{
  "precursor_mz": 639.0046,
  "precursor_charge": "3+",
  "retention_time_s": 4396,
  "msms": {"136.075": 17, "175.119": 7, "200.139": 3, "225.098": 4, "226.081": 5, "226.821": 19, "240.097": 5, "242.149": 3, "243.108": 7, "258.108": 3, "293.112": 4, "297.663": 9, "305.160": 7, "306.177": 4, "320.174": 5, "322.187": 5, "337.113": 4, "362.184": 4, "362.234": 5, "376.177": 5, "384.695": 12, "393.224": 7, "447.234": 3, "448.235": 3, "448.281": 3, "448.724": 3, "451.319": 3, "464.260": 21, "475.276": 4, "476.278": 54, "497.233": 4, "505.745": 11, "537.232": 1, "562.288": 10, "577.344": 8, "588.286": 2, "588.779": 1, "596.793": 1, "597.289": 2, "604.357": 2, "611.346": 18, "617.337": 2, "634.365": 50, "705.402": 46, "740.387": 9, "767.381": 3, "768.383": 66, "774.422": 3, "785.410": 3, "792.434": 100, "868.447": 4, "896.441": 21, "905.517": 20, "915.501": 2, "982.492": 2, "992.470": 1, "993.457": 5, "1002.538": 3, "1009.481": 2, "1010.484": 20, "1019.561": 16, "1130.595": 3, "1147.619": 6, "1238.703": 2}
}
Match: (tmtpro)-GNYEQNLSAGIAAFR
Estimated confidence: 99%
Precursor error: -0.0 ppm
Share of listed intensity explained: 81%
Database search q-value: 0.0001
Annotation:
136.08: imm Y
175.12: y1
240.10: int. EQ-H2O
242.15: int. AGI
243.11: int. QN
258.11: int. EQ
293.11: int. YE
305.16: y2-NH3
322.19: y2
362.23: b1
393.22: y3
447.23: y4-NH3
448.28: a2
464.26: y4
476.28: b2
577.34: y5
611.35: a3
617.34: y6-NH3
634.37: y6
705.40: y7
740.39: a4
768.38: b4
774.42: y8-H2O
792.43: y8
868.45: a5
896.44: b5
905.52: y9
982.49: a6
992.47: b6-H2O
993.46: b6-NH3
1002.54: y10-NH3
1010.48: b6
1019.56: y10
1130.60: y11-NH3
1147.62: y11

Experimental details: The protease here was trypsin. Data were collected on Orbitrap Fusion Lumos.